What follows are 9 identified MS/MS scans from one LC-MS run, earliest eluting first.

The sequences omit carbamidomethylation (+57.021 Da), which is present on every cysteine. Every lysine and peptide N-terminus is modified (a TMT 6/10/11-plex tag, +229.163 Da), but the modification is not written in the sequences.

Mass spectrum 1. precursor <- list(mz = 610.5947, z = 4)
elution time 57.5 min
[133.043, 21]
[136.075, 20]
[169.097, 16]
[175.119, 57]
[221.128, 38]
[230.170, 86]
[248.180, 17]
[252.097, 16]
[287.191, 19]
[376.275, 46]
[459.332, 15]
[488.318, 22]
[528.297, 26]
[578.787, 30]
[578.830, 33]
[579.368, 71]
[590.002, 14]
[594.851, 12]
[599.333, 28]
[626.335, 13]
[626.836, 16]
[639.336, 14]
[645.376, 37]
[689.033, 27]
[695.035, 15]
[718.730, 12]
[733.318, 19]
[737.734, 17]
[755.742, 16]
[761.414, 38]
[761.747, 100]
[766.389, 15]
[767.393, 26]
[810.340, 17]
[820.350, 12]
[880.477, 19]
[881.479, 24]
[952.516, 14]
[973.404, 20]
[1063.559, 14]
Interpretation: GPSGPQGIRGDKGEPGDK - 90%
Intensity explained: 24%
Observed mass: 2438.350 Da
Peak annotations: 230.170 is tag ion | 287.191 is b1 | 376.275 is y1 | 528.297 is b4 | 594.851 is y7^2 | 626.335 is b11^2 | 626.836 is b11^2 isotope | 645.376 is y4

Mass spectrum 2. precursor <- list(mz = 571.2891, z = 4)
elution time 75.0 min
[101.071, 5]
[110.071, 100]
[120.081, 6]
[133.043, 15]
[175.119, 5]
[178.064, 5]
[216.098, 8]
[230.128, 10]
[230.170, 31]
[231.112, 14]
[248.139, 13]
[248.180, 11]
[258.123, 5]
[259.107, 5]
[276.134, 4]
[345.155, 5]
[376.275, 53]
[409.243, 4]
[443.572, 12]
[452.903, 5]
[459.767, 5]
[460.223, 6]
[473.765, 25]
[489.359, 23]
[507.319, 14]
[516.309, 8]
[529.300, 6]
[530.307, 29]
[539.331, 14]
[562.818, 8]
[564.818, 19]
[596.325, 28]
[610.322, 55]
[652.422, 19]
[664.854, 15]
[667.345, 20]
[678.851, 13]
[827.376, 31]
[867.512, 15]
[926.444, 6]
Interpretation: DDKELCHVCCMK - 99%
Intensity explained: 60%
Observed mass: 2281.127 Da
Peak annotations: 110.071 is imm H | 133.043 is imm C(cam) | 230.170 is tag ion | 376.275 is y1 | 409.243 is b3^2 | 452.903 is b7^3 | 460.223 is b2 | 473.765 is b4^2 | 507.319 is y2 | 530.307 is b5^2 | 610.322 is b6^2 | 667.345 is y3 | 678.851 is b7^2 | 827.376 is y4 | 926.444 is y5

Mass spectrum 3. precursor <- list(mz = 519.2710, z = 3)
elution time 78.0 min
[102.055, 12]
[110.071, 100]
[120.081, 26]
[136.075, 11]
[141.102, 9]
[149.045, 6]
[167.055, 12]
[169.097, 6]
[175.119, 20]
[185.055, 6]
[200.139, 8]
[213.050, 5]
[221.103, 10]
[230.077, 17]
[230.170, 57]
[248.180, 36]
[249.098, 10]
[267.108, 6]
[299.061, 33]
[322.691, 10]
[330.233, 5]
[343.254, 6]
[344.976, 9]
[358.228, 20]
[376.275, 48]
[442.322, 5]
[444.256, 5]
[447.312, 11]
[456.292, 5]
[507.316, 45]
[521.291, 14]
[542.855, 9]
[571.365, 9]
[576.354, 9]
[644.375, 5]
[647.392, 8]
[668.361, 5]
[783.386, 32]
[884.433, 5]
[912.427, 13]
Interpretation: QYFDEHMK - 99%
Intensity explained: 63%
Observed mass: 1554.791 Da
Peak annotations: 102.055 is imm E | 110.071 is imm H | 120.081 is imm F | 136.075 is imm Y | 230.170 is tag ion | 249.098 is EH-18 internal | 267.108 is EH internal | 322.691 is y3^2 | 330.233 is a1 | 358.228 is b1 | 376.275 is y1 | 507.316 is y2 | 521.291 is b2 | 644.375 is y3 | 668.361 is b3 | 783.386 is b4 | 884.433 is a5 | 912.427 is b5

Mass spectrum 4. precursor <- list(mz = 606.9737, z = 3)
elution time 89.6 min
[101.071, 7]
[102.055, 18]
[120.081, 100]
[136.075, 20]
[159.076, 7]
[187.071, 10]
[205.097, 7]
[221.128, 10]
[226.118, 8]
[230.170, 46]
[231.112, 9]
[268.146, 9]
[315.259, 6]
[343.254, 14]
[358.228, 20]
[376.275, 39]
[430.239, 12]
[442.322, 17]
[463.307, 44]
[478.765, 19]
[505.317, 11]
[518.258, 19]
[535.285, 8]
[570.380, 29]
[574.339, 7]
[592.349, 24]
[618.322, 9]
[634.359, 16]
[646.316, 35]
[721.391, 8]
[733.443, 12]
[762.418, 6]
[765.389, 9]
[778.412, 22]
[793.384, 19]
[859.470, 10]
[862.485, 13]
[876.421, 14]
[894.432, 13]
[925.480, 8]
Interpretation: QCQFTFGEESK - 99%
Intensity explained: 68%
Observed mass: 1817.899 Da
Peak annotations: 101.071 is imm Q | 102.055 is imm E | 120.081 is imm F | 159.076 is GE-28 internal | 187.071 is GE internal | 205.097 is FG internal | 230.170 is tag ion | 358.228 is b1 | 376.275 is y1 | 463.307 is y2 | 518.258 is b2 | 574.339 is y3-18 | 592.349 is y3 | 618.322 is a3 | 646.316 is b3 | 721.391 is y4 | 765.389 is a4 | 778.412 is y5 | 793.384 is b4 | 876.421 is b5-18 | 894.432 is b5 | 925.480 is y6
Likely also present: LVQYEPPQEEK/3 at m/z 606.67, with 442.322 is b2 | 505.317 is y2 | 570.380 is b3 | 634.359 is y3 | 733.443 is b4 | 762.418 is y4 | 859.470 is y5 | 862.485 is b5

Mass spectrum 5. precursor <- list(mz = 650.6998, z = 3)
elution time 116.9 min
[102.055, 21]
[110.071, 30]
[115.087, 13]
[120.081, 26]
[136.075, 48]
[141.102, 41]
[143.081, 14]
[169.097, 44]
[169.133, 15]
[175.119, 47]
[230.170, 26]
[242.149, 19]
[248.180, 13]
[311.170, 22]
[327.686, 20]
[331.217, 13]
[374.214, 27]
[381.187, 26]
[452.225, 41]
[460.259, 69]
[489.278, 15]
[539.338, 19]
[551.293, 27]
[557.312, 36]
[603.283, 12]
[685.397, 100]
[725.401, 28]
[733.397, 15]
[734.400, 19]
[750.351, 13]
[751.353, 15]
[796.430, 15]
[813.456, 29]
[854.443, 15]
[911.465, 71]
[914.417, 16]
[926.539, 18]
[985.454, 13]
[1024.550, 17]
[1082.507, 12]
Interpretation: TEPPAEGLLQPVNLSR - 99%
Intensity explained: 60%
Observed mass: 1949.078 Da
Peak annotations: 102.055 is imm E | 141.102 is PA-28 internal | 169.097 is PA internal | 175.119 is y1 | 230.170 is tag ion | 242.149 is LQ internal | 311.170 is PVN internal | 331.217 is b1 | 460.259 is b2 | 489.278 is y4 | 557.312 is b3 | 685.397 is y6 | 725.401 is b5 | 796.430 is y7-17 | 813.456 is y7 | 854.443 is b6 | 911.465 is b7 | 926.539 is y8 | 1024.550 is b8

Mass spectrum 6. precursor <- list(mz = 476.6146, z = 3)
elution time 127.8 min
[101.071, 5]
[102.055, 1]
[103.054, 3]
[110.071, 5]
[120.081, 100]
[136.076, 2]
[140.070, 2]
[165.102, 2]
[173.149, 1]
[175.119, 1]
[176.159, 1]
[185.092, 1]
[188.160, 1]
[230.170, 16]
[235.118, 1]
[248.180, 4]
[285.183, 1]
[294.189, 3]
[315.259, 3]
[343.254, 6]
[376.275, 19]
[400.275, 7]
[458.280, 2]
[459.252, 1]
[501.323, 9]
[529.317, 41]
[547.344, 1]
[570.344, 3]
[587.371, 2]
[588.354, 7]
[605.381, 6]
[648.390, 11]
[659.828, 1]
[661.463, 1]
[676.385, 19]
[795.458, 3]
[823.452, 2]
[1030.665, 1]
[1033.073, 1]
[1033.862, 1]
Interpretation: LGEFFQTK - 98%
Intensity explained: 87%
Observed mass: 1426.822 Da
Peak annotations: 101.071 is imm Q | 102.055 is imm E | 120.081 is imm F | 230.170 is tag ion | 294.189 is y3-18^2 | 315.259 is a1 | 343.254 is b1 | 376.275 is y1 | 400.275 is b2 | 501.323 is a3 | 529.317 is b3 | 587.371 is y3-18 | 588.354 is y3-17 | 605.381 is y3 | 648.390 is a4 | 676.385 is b4 | 795.458 is a5 | 823.452 is b5

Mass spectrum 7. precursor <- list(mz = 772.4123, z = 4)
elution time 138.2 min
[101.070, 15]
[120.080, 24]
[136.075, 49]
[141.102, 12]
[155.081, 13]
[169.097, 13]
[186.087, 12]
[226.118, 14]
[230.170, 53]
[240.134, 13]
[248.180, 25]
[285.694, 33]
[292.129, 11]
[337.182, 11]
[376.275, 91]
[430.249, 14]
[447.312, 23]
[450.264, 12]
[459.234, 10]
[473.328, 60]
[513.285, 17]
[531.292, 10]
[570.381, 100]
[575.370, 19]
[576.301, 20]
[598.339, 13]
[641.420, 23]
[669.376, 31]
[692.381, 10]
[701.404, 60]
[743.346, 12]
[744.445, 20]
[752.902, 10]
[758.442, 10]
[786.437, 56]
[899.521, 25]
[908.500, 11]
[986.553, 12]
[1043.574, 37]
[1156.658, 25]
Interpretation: VCSPIISGLYQGAGAPGAGGFGAQAPPK - 90%
Intensity explained: 70%
Observed mass: 3085.620 Da
Peak annotations: 101.070 is imm Q | 120.080 is imm F | 136.075 is imm Y | 141.102 is AP-28 internal | 155.081 is PG internal | 169.097 is AP internal | 186.087 is QG internal | 226.118 is GAP internal | 230.170 is tag ion | 285.694 is y3^2 | 292.129 is YQ internal | 376.275 is y1 | 473.328 is y2 | 570.381 is y3 | 576.301 is b3 | 641.420 is y4 | 692.381 is y13^2 | 758.442 is a5 | 786.437 is b5 | 899.521 is b6 | 986.553 is b7 | 1043.574 is b8 | 1156.658 is b9

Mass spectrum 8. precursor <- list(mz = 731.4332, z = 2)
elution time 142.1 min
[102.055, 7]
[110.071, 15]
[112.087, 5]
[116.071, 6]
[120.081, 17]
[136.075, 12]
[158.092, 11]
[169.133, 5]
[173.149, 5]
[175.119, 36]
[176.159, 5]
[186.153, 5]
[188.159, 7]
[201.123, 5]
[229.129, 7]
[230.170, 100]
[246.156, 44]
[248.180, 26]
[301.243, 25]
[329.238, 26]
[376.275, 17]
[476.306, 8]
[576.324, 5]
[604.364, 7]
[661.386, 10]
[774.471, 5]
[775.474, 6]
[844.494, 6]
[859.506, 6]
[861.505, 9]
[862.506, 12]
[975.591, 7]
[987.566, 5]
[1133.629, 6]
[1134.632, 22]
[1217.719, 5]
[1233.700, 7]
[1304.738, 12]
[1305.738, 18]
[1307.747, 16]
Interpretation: VFQGLSLLEAR - 99%
Intensity explained: 58%
Observed mass: 1460.852 Da
Peak annotations: 102.055 is imm E | 112.087 is imm R-17 | 120.081 is imm F | 158.092 is y1-17 | 175.119 is y1 | 229.129 is y2-17 | 230.170 is tag ion | 246.156 is y2 | 301.243 is a1 | 329.238 is b1 | 476.306 is b2 | 604.364 is b3 | 661.386 is b4 | 774.471 is b5 | 861.505 is b6 | 1133.629 is y10

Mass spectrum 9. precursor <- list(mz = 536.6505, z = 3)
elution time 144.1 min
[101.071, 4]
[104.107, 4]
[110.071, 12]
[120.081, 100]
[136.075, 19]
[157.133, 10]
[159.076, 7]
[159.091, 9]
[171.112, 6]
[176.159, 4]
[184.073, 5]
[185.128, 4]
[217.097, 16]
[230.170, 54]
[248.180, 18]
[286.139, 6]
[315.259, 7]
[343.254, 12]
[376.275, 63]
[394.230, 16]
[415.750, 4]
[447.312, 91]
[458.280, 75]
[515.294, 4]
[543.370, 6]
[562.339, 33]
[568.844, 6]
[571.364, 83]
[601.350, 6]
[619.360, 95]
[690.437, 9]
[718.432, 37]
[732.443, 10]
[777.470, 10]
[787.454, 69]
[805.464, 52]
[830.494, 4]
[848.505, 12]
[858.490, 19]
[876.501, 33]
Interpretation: LDLFSALGDAK - 99%
Intensity explained: 88%
Observed mass: 1606.930 Da
Peak annotations: 120.081 is imm F | 157.133 is AL-28 internal | 159.076 is SA internal | 171.112 is LG internal | 185.128 is AL internal | 230.170 is tag ion | 286.139 is LGD internal | 315.259 is a1 | 343.254 is b1 | 376.275 is y1 | 447.312 is y2 | 458.280 is b2 | 543.370 is a3 | 562.339 is y3 | 571.364 is b3 | 601.350 is y4-18 | 619.360 is y4 | 690.437 is a4 | 718.432 is b4 | 732.443 is y5 | 777.470 is a5 | 787.454 is b5-18 | 805.464 is b5 | 848.505 is a6 | 858.490 is b6-18 | 876.501 is b6

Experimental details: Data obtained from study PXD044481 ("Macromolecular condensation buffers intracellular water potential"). This one is from Mus musculus. The sample: material: primary lung fibroblasts; tmt channels: control, hypoosmotic, hyperosmotic, low temperature, high temperature (duplicates) mixed in one run. The digesting enzyme was trypsin. Data were collected with HCD fragmentation on Q Exactive.